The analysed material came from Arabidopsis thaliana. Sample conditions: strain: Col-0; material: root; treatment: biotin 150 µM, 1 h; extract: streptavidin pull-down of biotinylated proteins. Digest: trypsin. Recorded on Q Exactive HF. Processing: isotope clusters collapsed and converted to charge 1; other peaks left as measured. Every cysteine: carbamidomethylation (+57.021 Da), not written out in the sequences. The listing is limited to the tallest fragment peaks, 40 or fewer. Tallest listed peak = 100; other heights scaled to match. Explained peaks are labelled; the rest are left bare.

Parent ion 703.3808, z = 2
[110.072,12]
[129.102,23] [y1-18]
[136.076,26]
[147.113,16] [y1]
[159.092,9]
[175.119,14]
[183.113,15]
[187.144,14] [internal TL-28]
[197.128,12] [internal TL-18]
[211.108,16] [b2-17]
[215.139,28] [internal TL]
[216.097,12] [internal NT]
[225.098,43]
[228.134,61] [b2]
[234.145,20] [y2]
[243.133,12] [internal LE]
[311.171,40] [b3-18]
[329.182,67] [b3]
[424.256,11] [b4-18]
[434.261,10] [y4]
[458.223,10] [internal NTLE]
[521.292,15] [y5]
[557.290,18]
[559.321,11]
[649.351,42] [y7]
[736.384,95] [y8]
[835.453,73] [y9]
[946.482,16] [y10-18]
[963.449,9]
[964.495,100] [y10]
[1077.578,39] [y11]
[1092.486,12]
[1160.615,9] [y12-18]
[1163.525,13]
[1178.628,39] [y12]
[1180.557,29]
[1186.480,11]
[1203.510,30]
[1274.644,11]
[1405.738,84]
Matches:
1. LNTLEVSGASSLSK | 99%
Modified residues: none | Chemical formula: C59H104N16O23 | Monoisotopic mass: 1404.7460 Da | Mass error: +0.7 ppm | Explained intensity: 69% | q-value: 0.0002 | Protein: Probable disease resistance protein At5g45510 (At5g45510, Q8VZC7) | Protein's organism: Arabidopsis thaliana | Order not fixed by the main ion series: L1-N2, G8-A9, S11-L12